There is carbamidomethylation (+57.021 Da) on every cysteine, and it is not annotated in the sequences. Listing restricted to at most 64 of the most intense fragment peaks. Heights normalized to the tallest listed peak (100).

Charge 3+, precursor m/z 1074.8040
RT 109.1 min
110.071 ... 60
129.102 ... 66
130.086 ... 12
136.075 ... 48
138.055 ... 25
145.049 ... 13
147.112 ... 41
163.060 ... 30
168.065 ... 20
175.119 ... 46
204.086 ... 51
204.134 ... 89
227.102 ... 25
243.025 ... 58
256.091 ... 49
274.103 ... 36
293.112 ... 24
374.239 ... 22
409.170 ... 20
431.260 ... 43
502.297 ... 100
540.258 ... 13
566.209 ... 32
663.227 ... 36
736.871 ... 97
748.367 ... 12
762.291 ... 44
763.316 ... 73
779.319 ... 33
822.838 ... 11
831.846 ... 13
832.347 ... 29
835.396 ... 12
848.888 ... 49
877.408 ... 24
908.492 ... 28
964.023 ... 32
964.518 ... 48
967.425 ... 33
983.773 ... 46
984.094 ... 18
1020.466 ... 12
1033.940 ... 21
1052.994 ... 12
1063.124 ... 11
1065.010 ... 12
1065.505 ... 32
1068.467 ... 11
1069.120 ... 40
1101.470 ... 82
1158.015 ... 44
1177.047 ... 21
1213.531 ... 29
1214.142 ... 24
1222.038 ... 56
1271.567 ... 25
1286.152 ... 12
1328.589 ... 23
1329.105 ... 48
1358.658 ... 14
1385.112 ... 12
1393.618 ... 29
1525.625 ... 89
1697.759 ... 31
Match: GTDYENVQIHMGTIHPEFCDEMDAGGLGK at M+1 - very likely
Elemental formula: C136H205N37O48S3
Calculated monoisotopic mass: 3220.3900 Da
Matched intensity: 61%
Cleavages seen: 16 of 28
Protein match: Chromosome alignment-maintaining phosphoprotein 1 (CHAMP1, Q96JM3)
Position in protein: 23-51
Order not fixed by the main ion series: G1-D3, Y4-E5, H10-M11, G12-I14, P16-D20, M22-D23, G26-L27
Fragment matches:
147.112: y1
204.134: y2
374.239: y4
431.260: y5
502.297: y6
748.367: y8
877.408: y9
1525.625: y14
763.316: y14^2
831.846: y15^2
967.425: y18^2
1101.470: y20^2
1158.015: y21^2
1222.038: y22^2
1271.567: y23^2
1328.589: y24^2
274.103: b3
566.209: b5
779.319: b7
1020.466: b9
848.888: b15^2
129.102: y1-H2O
130.086: y1-NH3
822.838: y15-H2O^2
1213.531: y22-NH3^2
256.091: b3-H2O
663.227: b6-NH3
762.291: b7-NH3
1068.467: precursor-H2O^3
227.102: int(PE)
293.112: int(YE)
110.071: imm. H
136.075: imm. Y
832.347: y15^2 M+1

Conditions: The sample was obtained from Homo sapiens. The sample: method: strong cation exchange fractionation; extract: strong cation exchange peptide fraction; fraction: SCX fraction 5. The proteins were cleaved with trypsin. Fragmentation used: HCD.